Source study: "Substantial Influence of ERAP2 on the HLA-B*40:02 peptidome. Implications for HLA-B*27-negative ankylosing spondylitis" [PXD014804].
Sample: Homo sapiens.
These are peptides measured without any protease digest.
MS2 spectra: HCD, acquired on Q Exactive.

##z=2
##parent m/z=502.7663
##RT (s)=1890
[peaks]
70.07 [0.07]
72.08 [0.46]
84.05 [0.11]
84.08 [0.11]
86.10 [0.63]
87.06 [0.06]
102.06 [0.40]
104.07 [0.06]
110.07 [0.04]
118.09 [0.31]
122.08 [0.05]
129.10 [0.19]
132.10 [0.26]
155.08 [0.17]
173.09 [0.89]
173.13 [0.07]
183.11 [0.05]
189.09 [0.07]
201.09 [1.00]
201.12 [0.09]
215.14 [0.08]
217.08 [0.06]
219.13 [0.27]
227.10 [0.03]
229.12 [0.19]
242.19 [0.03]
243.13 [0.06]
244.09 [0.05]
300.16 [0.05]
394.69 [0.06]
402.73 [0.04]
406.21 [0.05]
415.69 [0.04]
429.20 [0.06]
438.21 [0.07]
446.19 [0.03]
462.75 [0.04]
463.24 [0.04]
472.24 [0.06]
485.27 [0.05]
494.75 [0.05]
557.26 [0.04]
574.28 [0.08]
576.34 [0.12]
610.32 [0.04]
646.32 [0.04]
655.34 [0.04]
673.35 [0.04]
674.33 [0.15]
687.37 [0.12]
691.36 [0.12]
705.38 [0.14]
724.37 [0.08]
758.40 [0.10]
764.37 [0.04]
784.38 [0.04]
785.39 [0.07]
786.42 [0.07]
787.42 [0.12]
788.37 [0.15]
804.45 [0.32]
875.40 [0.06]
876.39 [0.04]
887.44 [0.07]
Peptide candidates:
1. AEVEKQTSL, 99%
Modified residues: none
Calculated mass: 1003.5186 Da
Precursor mass error: -0.5 ppm
Share of listed intensity explained: 64%
Cleavages seen: 5 of 8
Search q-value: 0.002
Source protein: ATP-dependent clpX-like chaperone, mitochondrial (CLPX, O76031)
Protein positions: 213-221
Taxon: Homo sapiens
Measured neutral mass: 1003.518 Da
Residues whose order the peaks leave open: A1-E2, K5-T7
Peak labels:
  132.10 y1
  219.13 y2
  576.34 y5
  705.38 y6
  804.45 y7
  402.73 y7^2+
  201.09 b2
  300.16 b3
  429.20 b4
  201.12 y2-H2O
  687.37 y6-H2O
  787.42 y7-NH3
  173.09 a2
  189.09 internal-TS
  229.12 internal-EV
  485.27 internal-VEKQ
  72.08 Imm-V
  84.05 Imm-E-H2O
  84.08 Imm-K-NH3
  86.10 Imm-L/I
  102.06 Imm-E